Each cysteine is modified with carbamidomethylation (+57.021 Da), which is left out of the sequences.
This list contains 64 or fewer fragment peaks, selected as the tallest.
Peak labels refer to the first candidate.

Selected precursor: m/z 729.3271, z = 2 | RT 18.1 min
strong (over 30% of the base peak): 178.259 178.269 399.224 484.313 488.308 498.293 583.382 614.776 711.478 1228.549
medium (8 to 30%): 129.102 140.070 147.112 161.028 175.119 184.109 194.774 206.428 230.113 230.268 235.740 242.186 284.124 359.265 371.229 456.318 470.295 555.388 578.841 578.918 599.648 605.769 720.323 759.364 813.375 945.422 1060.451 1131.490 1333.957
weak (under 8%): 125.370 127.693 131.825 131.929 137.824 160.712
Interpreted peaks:
y1: 147.112
y9: 759.364
y11: 945.422
y12: 1060.451
y13: 1131.490
y14: 1228.549
y14++: 614.776
b2: 230.113
y1-H2O: 129.102
y14-H2O++: 605.769
p-H2O++: 720.323
PAD internal: 284.124
Plausible peptides:
- QTPADGEGGGESGPAK (very likely, 90%)
Calculated monoisotopic mass: 1456.6430 Da
Precursor error: -2.3 ppm
Intensity explained: 31%
Bonds covered: 6 of 15
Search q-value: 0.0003
From protein: Solute carrier family 12 member 2 (SLC12A2, A0A2I3MH81)
Precursor neutral mass: 1456.640 Da
Order not shown by the fragments: Q1-T2, G6-E7, G8-A15

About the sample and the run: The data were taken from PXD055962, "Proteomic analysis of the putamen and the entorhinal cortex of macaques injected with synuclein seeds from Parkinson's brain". Recorded for this sample: organism: Papio (baboon). Digestion enzyme: trypsin. Mass spectrometer: Orbitrap Fusion Lumos. Fragmentation method: HCD.